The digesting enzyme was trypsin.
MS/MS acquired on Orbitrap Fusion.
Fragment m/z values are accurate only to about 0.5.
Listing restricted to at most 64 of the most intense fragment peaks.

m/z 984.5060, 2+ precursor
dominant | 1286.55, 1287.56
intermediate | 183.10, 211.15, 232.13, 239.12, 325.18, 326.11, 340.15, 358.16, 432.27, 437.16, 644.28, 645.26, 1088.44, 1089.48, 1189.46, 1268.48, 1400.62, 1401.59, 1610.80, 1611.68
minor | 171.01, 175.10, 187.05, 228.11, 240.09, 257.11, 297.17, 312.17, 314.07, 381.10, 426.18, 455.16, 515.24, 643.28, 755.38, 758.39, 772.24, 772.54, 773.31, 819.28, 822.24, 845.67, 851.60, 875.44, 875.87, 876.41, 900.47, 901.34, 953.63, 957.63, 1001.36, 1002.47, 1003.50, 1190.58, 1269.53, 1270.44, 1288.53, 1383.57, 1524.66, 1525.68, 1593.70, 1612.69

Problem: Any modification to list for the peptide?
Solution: Yes, specifically acetylation on the N-terminus.

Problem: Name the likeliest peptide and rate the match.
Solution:
- (+42.01)-TITPLNPTSTQQPDSLGR, 99%

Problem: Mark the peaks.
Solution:
y1 175.10
y2 232.13
b2-H2O 239.12
b2 257.11
b3-H2O 340.15
b3 358.16
y4 432.27
b4-H2O 437.16
b4 455.16
y6 644.28
y6 isotope 645.26
y7-NH3 755.38
y7 772.54
y8 900.47
y9 1001.36
y9 isotope 1002.47
y10 1088.44
y11 1189.46
y11 isotope 1190.58
y12-H2O 1268.48
y12 1286.55
y12 isotope 1287.56
y13-NH3 1383.57
y13 1400.62
y13 isotope 1401.59
y15-NH3 1593.70
y15 1610.80
y15 isotope 1611.68